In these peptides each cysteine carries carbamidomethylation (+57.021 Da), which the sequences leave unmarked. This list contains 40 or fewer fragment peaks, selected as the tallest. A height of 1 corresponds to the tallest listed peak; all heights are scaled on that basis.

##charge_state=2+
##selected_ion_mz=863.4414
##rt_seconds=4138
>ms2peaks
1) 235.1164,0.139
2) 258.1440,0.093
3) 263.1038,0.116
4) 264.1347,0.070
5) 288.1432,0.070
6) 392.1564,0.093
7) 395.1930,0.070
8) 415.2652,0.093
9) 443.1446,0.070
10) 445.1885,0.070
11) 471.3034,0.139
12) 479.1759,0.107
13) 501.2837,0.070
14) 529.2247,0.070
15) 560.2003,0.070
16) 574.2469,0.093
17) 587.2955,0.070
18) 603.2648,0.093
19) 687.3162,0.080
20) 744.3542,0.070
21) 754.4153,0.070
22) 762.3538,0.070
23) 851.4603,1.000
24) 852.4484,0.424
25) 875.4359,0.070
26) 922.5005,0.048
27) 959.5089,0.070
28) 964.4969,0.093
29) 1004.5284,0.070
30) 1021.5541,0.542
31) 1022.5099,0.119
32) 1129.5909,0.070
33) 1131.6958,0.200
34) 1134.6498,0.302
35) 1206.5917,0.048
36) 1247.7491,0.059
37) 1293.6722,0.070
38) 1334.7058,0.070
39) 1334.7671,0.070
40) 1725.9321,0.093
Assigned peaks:
m/z 851.4603: y8
m/z 1021.5541: y10 +GL
m/z 1134.6498: y11 +L
m/z 1334.7671: y13 +SL
m/z 263.1038: b2 +DF
m/z 479.1759: b4 +ES
m/z 762.3538: b7 +LLG
m/z 875.4359: b8 +L
m/z 1004.5284: y10-NH3
m/z 574.2469: b5-H2O
m/z 744.3542: b7-H2O
Interpretation: DFESLLGLPGHVQASR
How sure: 0.90
Other candidates: n/a
Modified residues: none
Elemental formula: C76H120N22O24
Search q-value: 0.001

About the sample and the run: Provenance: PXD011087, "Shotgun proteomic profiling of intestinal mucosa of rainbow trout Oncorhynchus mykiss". The sample is from Oncorhynchus mykiss. Sample details: material: posterior intestinal mucosa; treatment: mock exposure (sterile tryptic soya broth); time: 3 days post exposure; extract: FASP tryptic digest. Digestion: trypsin. Instrument of acquisition: TripleTOF 5600.